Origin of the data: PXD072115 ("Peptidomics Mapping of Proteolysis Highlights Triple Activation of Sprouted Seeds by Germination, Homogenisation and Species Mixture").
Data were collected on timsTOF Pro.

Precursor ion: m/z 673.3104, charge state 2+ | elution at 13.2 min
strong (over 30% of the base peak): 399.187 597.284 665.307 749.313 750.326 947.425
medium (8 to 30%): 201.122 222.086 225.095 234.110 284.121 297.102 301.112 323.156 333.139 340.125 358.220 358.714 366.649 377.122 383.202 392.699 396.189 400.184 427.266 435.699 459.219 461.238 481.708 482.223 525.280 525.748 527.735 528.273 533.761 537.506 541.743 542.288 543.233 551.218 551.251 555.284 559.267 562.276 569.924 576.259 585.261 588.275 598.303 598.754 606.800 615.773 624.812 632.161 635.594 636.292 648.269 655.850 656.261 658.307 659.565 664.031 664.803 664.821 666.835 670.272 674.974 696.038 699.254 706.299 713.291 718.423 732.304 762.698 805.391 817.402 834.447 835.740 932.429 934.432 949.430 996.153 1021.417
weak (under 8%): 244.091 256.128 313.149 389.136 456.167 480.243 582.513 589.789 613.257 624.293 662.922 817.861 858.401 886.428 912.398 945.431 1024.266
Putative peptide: HSDPNPTPTPGEP, fairly high
Modified residues: none | Theoretical neutral mass: 1344.5946 Da | Share of listed intensity explained: 31% | Bond coverage: 8 of 12 | Protein's organism: Cicer arietinum
Annotated peaks: 225.095 -> b2 | 256.128 -> internal TPG | 284.121 -> y3-H2O | 313.149 -> internal NPT | 340.125 -> b3 | 366.649 -> b7-NH3²⁺ | 399.187 -> y4 | 482.223 -> y5-H2O | 551.218 -> b5 | 551.251 -> b11²⁺ | 597.284 -> y6 | 615.773 -> b12²⁺ | 648.269 -> b6 | 664.803 -> prec-NH3²⁺ | 732.304 -> b7-NH3 | 749.313 -> b7 | 947.425 -> b9